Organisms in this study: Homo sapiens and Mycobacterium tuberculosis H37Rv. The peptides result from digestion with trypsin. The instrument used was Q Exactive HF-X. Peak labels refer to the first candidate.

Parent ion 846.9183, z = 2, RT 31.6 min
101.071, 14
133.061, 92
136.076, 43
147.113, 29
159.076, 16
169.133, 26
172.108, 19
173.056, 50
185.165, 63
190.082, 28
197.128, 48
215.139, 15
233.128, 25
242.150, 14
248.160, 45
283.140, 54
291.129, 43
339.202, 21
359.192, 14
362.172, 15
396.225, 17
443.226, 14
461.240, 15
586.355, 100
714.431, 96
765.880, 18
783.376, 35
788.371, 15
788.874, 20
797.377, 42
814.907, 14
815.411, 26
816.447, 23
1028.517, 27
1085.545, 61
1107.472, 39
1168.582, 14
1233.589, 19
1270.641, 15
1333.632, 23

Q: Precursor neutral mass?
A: Neutral mass: 1691.822 Da; formula: (m/z − 1.00728) × 2.

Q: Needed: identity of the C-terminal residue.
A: Residue: lysine (K).

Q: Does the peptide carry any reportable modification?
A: Yes, it bears oxidation on M5.

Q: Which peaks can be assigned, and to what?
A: 101.071 imm Q, 136.076 imm Y, 147.113 y1, 169.133 a2, 197.128 b2, 242.150 internal LQ, 248.160 y2, 339.202 internal PLQ, 359.192 y3-NH3, 362.172 internal PYT, 443.226 b4-H2O, 461.240 b4, 586.355 y5, 788.371 y14-H2O++, 788.874 y14-H2O++ 13C, 797.377 y14++, 814.907 prec-CH4SO++, 815.411 prec-CH4SO++ 13C, 816.447 y7, 1028.517 y9, 1085.545 y10, 1107.472 b10, 1168.582 y11-CH4SO, 1333.632 y12

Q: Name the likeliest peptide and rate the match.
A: VPYTM(ox)GPDTEPLQTK - 90%

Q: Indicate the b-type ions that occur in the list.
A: b2, b4 and b10.

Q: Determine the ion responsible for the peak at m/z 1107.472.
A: At m/z 1107.472: b10, corresponding to the first 10 residues (VPYTMGPDTE), charge 1+.